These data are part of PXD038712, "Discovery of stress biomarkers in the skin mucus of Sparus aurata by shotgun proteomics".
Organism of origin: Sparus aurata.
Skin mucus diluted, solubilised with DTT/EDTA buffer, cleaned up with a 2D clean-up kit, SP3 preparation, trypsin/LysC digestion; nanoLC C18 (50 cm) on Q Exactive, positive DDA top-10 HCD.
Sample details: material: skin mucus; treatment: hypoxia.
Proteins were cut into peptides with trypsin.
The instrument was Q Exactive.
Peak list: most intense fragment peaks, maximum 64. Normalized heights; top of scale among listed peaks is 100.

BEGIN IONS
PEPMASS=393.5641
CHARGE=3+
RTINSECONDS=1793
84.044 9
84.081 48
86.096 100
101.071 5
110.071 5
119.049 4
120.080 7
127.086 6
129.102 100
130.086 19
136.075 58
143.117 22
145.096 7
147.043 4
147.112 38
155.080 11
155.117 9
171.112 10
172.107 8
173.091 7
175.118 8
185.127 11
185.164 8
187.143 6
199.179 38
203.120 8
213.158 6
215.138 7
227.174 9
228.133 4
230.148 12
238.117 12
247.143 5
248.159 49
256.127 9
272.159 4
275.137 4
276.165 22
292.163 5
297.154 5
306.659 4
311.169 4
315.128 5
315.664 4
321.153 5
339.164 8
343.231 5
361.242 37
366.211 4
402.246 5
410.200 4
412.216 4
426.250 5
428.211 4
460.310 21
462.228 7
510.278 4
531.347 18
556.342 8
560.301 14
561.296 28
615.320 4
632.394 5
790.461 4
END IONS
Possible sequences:
1. YKPGTTAVLTK (confidence 99%)
Chemical formula: C54H91N13O16
Calculated monoisotopic mass: 1177.6707 Da
Mass error: -0.2 ppm
Cleavages seen: 8 of 10
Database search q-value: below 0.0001
Protein match: Proteasome subunit beta (PSMB10, A0A671VLI8)
Residues: 252-262
Taxon: Sparus aurata
Residues whose order the peaks leave open: Y1-K2, G4-T5
Marked peaks: 147.112 is y1, 248.159 is y2, 361.242 is y3, 460.310 is y4, 531.347 is y5, 632.394 is y6, 790.461 is y8, 292.163 is b2, 129.102 is y1-18, 130.086 is y1-17, 230.148 is y2-18, 343.231 is y3-18, 275.137 is b2-17, 315.664 is b6-18^2+, 127.086 is int PG-28, 143.117 is int AV-28, 145.096 is int TA-28, 155.080 is int PG, 171.112 is int AV, 173.091 is int TA, 185.164 is int VL-28, 187.143 is int LT-28, 213.158 is int VL, 215.138 is int LT, 238.117 is int PGT-18, 256.127 is int PGT, 272.159 is int TAV, 428.211 is int PGTTA, 84.081 is K-17 immonium, 86.096 is L/I immonium, 136.075 is Y immonium